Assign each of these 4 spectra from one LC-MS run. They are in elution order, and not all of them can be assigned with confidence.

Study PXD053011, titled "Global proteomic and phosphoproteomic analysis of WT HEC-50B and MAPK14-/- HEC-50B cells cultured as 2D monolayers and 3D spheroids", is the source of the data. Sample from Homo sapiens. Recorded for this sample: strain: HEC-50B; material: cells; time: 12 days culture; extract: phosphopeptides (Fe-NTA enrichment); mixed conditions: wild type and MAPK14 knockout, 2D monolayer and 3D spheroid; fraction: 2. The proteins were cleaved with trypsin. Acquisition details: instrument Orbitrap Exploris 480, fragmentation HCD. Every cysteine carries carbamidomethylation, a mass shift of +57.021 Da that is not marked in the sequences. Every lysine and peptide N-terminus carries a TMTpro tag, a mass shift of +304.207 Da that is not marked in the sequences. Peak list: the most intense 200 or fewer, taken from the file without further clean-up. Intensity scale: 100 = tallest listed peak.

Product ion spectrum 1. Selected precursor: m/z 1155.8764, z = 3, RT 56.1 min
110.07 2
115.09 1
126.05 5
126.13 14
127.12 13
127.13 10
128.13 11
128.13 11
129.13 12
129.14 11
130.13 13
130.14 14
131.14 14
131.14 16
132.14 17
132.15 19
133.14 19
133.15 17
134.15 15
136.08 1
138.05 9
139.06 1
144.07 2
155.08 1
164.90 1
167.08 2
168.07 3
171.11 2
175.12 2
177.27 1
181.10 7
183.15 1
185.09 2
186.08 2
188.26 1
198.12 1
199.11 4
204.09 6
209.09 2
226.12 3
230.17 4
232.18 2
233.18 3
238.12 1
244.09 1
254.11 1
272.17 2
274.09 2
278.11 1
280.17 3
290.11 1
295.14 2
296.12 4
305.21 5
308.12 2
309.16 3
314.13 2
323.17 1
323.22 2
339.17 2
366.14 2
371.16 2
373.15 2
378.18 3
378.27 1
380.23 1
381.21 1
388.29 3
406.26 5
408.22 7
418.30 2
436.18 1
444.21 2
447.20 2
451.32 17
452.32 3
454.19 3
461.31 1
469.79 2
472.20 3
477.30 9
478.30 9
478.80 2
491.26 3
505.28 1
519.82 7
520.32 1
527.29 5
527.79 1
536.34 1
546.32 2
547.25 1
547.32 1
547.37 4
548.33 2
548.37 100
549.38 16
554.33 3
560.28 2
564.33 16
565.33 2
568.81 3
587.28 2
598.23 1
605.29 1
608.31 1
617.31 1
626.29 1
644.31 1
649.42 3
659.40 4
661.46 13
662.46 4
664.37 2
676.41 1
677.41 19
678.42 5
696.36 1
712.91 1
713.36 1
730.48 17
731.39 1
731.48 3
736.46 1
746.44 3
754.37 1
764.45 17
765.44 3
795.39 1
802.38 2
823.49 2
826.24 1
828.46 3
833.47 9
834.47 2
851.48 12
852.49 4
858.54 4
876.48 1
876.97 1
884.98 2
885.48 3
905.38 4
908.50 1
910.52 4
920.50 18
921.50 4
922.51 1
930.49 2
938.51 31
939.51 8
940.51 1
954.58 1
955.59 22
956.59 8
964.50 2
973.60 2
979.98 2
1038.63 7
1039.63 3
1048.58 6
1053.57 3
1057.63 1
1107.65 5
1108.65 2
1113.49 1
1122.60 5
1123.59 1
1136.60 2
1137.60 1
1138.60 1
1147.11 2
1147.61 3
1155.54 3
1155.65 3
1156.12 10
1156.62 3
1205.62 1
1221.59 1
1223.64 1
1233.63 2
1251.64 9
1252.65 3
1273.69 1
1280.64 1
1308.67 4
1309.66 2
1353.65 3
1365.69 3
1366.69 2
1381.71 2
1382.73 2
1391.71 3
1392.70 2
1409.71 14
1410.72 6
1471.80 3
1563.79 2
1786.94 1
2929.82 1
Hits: {"TASISSSPSEGTPTVGSYGCT[Phospho]PQS[Phospho]LPK as its M+1 isotope": "good"}
PTMs: phosphorylation on T21 and phosphorylation on S24 | Elemental formula: C129[13C]14H234N32[15N]4O56P2S | Explained intensity: 75% | From protein: La-related protein 1 (LARP1, Q6PKG0) | Protein's organism: Homo sapiens
Peaks accounted for:
451.32 y1
548.37 y2
661.46 y3
828.46 y4
1053.57 y6
527.29 y6²⁺
406.26 b1
477.30 b2
564.33 b3
677.41 b4
764.45 b5
851.48 b6
938.51 b7
1122.60 b9
1251.64 b10
1308.67 b11
1409.71 b12
730.48 y4-H3PO4
858.54 y5-H3PO4
955.59 y6-H3PO4
1136.60 y7-H3PO4
568.81 y7-H3PO4²⁺
1353.65 y9-H3PO4
802.38 y11-H3PO4²⁺
546.32 b3-H2O
659.40 b4-H2O
746.44 b5-H2O
833.47 b6-H2O
920.50 b7-H2O
1233.63 b10-H2O
1391.71 b12-H2O
378.27 a1
536.34 a3
649.42 a4
823.49 a6
910.52 a7
1223.64 a10
1381.71 a12
1155.54 p³⁺
167.08 internal-SP-H2O
171.11 internal-TP-CO
181.10 internal-TP-H2O
185.09 internal-SP
198.12 internal-PQ-CO
199.11 internal-TP
226.12 internal-PQ
290.11 internal-GSY-H2O
296.12 internal-PSE-H2O
308.12 internal-GSY
314.13 internal-PSE
371.16 internal-PSEG
472.20 internal-PSEGT
605.29 internal-PTVGSY
136.08 imm Y
305.21 cleaved tag
126.13 reporter
127.12 reporter
127.13 reporter
128.13 reporter
128.13 reporter
129.13 reporter
129.14 reporter
130.13 reporter
130.14 reporter
131.14 reporter
131.14 reporter
132.14 reporter
132.15 reporter
133.14 reporter
133.15 reporter
134.15 reporter
452.32 y1+i
547.32 b3-H2O+i
549.38 y2+i
565.33 b3+i
662.46 y3+i
678.42 b4+i
731.48 y4-H3PO4+i
765.44 b5+i
834.47 b6-H2O+i
852.49 b6+i
921.50 b7-H2O+i
922.51 b7-H2O+2i
939.51 b7+i
940.51 b7+2i
956.59 y6-H3PO4+i
1123.59 b9+i
1137.60 y7-H3PO4+i
1138.60 y7-H3PO4+2i
1252.65 b10+i
1309.66 b11+i
1392.70 b12-H2O+i
1410.72 b12+i

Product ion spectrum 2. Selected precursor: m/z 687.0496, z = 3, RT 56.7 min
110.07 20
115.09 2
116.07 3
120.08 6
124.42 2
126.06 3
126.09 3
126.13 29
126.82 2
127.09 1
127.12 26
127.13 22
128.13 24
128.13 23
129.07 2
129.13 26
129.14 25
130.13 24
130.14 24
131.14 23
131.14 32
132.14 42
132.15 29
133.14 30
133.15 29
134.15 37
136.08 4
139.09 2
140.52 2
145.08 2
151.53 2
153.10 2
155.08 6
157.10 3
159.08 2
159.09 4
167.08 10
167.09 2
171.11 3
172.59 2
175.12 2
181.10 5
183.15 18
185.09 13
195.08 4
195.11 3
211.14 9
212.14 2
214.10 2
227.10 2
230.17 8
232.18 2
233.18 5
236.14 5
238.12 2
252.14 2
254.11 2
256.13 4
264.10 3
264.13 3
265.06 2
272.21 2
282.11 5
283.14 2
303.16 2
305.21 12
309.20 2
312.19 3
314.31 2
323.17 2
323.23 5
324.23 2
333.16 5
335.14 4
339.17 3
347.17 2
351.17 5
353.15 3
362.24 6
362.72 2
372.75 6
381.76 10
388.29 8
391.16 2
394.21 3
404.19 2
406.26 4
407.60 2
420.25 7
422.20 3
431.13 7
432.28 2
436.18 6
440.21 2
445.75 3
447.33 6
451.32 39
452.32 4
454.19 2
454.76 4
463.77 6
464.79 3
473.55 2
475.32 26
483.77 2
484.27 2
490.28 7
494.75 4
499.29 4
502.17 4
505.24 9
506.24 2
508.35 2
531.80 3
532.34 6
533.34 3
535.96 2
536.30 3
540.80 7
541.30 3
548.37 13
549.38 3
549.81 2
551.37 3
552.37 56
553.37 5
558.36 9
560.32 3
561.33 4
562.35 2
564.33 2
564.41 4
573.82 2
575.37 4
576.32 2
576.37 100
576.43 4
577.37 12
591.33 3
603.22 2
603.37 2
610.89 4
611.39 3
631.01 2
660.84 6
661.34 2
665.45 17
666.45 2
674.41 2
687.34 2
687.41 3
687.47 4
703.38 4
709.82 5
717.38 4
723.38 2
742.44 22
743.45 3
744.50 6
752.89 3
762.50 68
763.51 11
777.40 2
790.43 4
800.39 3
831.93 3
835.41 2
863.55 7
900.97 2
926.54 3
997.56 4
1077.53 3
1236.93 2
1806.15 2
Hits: {"GLTPS[Phospho]PSATTPLTK": "firm"}
PTMs: phosphorylation on S5 | Elemental formula: C76[13C]14H154N17[15N]4O30P | Explained intensity: 70% | From protein: CTTNBP2 N-terminal-like protein (CTTNBP2NL, Q9P2B4) | Protein's organism: Homo sapiens | Termini: one end was not made by the enzyme
Peaks accounted for:
451.32 y1
552.37 y2
665.45 y3
762.50 y4
381.76 y4²⁺
863.55 y5
432.28 y5²⁺
362.24 b1
475.32 b2
576.37 b3
744.50 y4-H2O
372.75 y4-H2O²⁺
558.36 b3-H2O
742.44 b5-H3PO4
997.56 b8-H3PO4
1077.53 b8-H2O
447.33 a2
548.37 a3
157.10 internal-PS-CO
159.08 internal-SA
167.08 internal-PS-H2O
183.15 internal-PL-CO
185.09 internal-PS
211.14 internal-PL
238.12 internal-PSA-H2O
256.13 internal-PSA
265.06 internal-PS[Phospho]
312.19 internal-LTP
305.21 cleaved tag
126.13 reporter
127.12 reporter
127.13 reporter
128.13 reporter
128.13 reporter
129.13 reporter
129.14 reporter
130.13 reporter
130.14 reporter
131.14 reporter
131.14 reporter
132.14 reporter
132.15 reporter
133.14 reporter
133.15 reporter
134.15 reporter
452.32 y1+i
549.38 a3+i
553.37 y2+i
577.37 b3+i
666.45 y3+i
743.45 b5-H3PO4+i
763.51 y4+i

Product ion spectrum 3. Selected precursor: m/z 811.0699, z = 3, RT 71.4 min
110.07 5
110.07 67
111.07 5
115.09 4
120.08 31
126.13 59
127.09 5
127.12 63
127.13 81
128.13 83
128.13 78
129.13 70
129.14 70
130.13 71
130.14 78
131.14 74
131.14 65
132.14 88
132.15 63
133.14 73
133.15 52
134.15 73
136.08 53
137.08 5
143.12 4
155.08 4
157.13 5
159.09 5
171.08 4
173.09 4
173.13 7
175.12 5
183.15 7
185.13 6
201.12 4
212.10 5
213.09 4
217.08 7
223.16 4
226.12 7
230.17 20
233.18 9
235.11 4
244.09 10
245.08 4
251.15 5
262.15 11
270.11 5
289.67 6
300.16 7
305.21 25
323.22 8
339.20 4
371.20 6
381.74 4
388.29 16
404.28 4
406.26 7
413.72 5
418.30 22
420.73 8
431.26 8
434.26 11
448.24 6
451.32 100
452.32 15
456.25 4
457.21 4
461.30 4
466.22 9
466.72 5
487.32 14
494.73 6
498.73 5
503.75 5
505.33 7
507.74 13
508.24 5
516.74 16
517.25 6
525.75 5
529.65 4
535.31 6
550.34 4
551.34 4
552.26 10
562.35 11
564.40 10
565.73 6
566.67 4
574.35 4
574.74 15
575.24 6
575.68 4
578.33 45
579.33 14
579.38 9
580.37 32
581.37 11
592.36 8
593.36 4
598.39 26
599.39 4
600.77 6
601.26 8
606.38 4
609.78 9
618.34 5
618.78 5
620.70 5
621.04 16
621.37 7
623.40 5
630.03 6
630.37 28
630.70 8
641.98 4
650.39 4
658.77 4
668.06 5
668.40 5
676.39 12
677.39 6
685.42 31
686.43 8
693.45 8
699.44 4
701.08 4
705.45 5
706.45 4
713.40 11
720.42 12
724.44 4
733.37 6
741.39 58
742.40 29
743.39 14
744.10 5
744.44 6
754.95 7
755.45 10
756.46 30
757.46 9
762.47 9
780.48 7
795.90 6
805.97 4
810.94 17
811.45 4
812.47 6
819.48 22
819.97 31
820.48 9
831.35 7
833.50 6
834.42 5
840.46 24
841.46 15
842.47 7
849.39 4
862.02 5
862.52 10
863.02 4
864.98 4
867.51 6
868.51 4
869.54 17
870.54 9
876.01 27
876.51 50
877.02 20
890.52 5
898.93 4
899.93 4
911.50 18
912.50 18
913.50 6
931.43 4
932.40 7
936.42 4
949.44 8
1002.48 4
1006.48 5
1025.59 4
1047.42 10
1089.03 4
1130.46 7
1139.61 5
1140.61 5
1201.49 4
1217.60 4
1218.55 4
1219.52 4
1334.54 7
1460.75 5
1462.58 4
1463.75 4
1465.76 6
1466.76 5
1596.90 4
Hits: {"ETT[Phospho]DTDTADQVIASFK as its M+1 isotope": "good", "ET[Phospho]TDTDTADQVIASFK as its M+1 isotope": "speculative"}
PTMs: phosphorylation on T3 | Elemental formula: C89[13C]14H167N20[15N]4O40P | Explained intensity: 53% | From protein: Alpha-actinin-4 (ACTN4, O43707) | Protein's organism: Homo sapiens
Peaks accounted for (best match):
451.32 y1
598.39 y2
685.42 y3
756.46 y4
869.54 y5
434.26 b1
535.31 b2
831.35 b4
932.40 b5
1047.42 b6
1334.54 b9
1462.58 b10
741.39 y11-NH3²⁺
618.34 b3-H3PO4
733.37 b4-H3PO4
834.42 b5-H3PO4
949.44 b6-H3PO4
1130.46 b7-H2O
1201.49 b8-H2O
406.26 a1
120.08 imm F
305.21 cleaved tag
126.13 reporter
127.12 reporter
127.13 reporter
128.13 reporter
128.13 reporter
129.13 reporter
129.14 reporter
130.13 reporter
130.14 reporter
131.14 reporter
131.14 reporter
132.14 reporter
132.15 reporter
133.14 reporter
133.15 reporter
134.15 reporter
452.32 y1+i
599.39 y2+i
686.43 y3+i
757.46 y4+i
870.54 y5+i

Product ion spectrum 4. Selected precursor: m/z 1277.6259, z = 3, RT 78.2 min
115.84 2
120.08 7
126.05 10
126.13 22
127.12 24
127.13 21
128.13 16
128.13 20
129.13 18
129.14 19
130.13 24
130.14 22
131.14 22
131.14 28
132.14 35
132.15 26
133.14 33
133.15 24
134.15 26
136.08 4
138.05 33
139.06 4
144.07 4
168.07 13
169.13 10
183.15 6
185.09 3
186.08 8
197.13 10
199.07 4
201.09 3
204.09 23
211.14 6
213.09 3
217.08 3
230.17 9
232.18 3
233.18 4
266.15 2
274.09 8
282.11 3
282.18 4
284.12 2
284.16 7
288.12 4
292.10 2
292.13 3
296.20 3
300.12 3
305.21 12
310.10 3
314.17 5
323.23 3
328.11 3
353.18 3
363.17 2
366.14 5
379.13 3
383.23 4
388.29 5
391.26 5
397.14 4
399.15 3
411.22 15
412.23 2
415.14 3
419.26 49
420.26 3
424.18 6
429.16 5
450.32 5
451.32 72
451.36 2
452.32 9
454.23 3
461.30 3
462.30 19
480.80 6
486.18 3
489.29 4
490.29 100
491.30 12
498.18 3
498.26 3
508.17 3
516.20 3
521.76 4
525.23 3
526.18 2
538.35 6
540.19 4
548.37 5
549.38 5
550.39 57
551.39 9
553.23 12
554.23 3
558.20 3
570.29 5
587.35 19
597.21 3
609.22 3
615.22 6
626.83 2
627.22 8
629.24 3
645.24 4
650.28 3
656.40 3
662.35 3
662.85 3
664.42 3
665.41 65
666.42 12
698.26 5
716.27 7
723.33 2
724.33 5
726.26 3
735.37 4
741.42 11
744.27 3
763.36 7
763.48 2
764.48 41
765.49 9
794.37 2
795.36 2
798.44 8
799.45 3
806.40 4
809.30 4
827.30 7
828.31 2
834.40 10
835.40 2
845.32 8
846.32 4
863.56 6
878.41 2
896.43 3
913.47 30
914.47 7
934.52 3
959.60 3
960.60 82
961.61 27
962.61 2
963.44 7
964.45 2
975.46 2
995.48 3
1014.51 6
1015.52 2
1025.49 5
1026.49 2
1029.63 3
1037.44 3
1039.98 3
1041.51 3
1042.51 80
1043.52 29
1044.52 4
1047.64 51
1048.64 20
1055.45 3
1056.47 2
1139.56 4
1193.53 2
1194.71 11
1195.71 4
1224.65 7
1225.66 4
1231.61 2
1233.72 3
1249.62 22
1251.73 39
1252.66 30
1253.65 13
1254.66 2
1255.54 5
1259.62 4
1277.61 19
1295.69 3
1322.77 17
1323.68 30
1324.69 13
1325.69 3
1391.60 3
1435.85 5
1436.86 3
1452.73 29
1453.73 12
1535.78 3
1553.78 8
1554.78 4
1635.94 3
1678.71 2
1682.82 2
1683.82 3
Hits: {"NAPPGGDEPLAETES[Phospho]ESEAELAGFSPVVDVK as its M+1 isotope": "tentative", "NAPPGGDEPLAETESES[Phospho]EAELAGFSPVVDVK as its M+1 isotope": "tentative"}
From protein: Reticulophagy regulator 2 (RETREG2, Q8NC44) | Protein's organism: Homo sapiens
Peaks accounted for (best match):
451.32 y1
550.39 y2
665.41 y3
764.48 y4
863.56 y5
960.60 y6
480.80 y6²⁺
1047.64 y7
1194.71 y8
1251.73 y9
1322.77 y10
1435.85 y11
1635.94 y13
419.26 b1
490.29 b2
587.35 b3
741.42 b5
798.44 b6
913.47 b7
1042.51 b8
1139.56 b9
1252.66 b10
1323.68 b11
1452.73 b12
1553.78 b13
1682.82 b14
1029.63 y7-H2O
1233.72 y9-H2O
1025.49 b8-NH3
391.26 a1
462.30 a2
1014.51 a8
1224.65 a10
1295.69 a11
169.13 internal-PV-CO
183.15 internal-PL-CO
185.09 internal-SP
197.13 internal-PV
199.07 internal-ES-H2O
201.09 internal-AE
211.14 internal-PL
217.08 internal-ES
266.15 internal-APP
282.18 internal-PLA
284.16 internal-SPV
288.12 internal-SEA
292.13 internal-GFS
296.20 internal-PVV
314.17 internal-LAE
363.17 internal-AGFS
383.23 internal-SPVV
399.15 internal-GDEP
411.22 internal-EPLA
424.18 internal-PPGGD
553.23 internal-PPGGDE
120.08 imm F
305.21 cleaved tag
126.13 reporter
127.12 reporter
127.13 reporter
128.13 reporter
128.13 reporter
129.13 reporter
129.14 reporter
130.13 reporter
130.14 reporter
131.14 reporter
131.14 reporter
132.14 reporter
132.15 reporter
133.14 reporter
133.15 reporter
134.15 reporter
412.23 internal-EPLA+i
420.26 b1+i
452.32 y1+i
491.30 b2+i
551.39 y2+i
554.23 internal-PPGGDE+i
666.42 y3+i
765.49 y4+i
799.45 b6+i
914.47 b7+i
961.61 y6+i
962.61 y6+2i
1015.52 a8+i
1026.49 b8-NH3+i
1043.52 b8+i
1044.52 b8+2i
1048.64 y7+i
1195.71 y8+i
1225.66 a10+i
1324.69 b11+i
1325.69 b11+2i
1436.86 y11+i
1453.73 b12+i
1554.78 b13+i
1683.82 b14+i